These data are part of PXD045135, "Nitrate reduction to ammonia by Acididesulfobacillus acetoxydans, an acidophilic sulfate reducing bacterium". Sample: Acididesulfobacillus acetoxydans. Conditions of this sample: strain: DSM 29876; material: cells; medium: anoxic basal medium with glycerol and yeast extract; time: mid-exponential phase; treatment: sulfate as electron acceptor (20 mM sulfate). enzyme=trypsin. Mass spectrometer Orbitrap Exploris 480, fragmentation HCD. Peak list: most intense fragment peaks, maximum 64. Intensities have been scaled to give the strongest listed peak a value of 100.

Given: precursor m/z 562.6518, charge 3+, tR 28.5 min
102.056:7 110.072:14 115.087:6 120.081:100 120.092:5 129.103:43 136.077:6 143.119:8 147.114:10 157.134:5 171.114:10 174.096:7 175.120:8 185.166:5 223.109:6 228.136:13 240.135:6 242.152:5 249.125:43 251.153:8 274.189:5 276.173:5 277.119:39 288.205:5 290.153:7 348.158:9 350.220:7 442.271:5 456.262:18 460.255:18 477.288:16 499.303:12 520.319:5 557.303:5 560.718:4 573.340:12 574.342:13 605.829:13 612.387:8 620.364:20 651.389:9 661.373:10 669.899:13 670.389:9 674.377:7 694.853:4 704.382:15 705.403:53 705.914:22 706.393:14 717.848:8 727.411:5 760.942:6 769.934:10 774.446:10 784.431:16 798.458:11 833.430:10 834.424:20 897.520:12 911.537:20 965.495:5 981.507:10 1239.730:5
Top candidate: FEAVAEKLFTGAFKK
Confidence in the match: 99%
Mods: none
Chemical formula: C81H124N18O21
Calculated mass: 1684.9188 Da
Precursor error: +8.7 ppm
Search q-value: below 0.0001
From protein: FHA domain-containing protein (DEACI_0834, A0A8S0Y025)
Species: Acididesulfobacillus acetoxydans
Fragment matches:
imm(E) 102.056
imm(F) 120.081
y1-H2O 129.103
internal AV-CO 143.119
y1 147.114
internal AV 171.114
internal AVA 242.152
a2 249.125
internal FK 276.173
b2 277.119
b3 348.158
internal AEKL 442.271
y9++ 520.319
y11++ 620.364
y6 651.389
y12-NH3++ 661.373
y12++ 669.899
y13++ 705.403
y14-H2O++ 760.942
y14++ 769.934
y7 798.458
y8 911.537
y11 1239.730
Likely interfering peptide: AAFEMIGEVR (2+), giving y1 175.120, y2 274.189, b3 290.153, y4 460.255, y5 573.340, y6 704.382, y7 833.430